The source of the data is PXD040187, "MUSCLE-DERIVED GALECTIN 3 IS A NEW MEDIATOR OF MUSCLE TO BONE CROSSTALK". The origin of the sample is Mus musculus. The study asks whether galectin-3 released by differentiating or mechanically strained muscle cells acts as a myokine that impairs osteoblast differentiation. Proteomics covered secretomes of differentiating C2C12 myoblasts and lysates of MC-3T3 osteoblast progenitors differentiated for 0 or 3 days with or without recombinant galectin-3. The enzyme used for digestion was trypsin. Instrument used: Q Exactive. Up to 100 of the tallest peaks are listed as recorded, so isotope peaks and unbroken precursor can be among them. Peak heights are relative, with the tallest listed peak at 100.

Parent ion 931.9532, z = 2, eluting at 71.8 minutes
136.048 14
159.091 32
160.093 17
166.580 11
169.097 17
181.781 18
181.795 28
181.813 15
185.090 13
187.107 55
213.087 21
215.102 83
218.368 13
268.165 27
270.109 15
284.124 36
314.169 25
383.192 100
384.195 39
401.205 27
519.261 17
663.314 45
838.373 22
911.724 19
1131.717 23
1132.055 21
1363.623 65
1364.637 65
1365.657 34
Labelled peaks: {"383.192": "b4-18", "215.102": "b2", "1364.637": "y12 isotope", "1363.623": "y12", "187.107": "a2", "384.195": "b4-18 isotope", "159.091": "Imm-W", "401.205": "b4", "314.169": "b3", "838.373": "y7", "213.087": "int. PD", "270.109": "int. GPD", "185.090": "int. PD-28"}
Ranking:
  VDVSVPDVDVHGPDWNL [0.90]
PTMs: none | Formula: C83H123N21O28 | Theoretical neutral mass: 1861.8846 Da | Precursor mass error: +3.9 ppm | Matched intensity: 61% | Bond coverage: 5 of 16 | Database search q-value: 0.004 | From protein: AHNAK nucleoprotein (Ahnak, E9Q616) | Protein positions: 979-995 | Taxon: Mus musculus | Neutral mass: 1861.892 Da | Specificity: one end was not made by the enzyme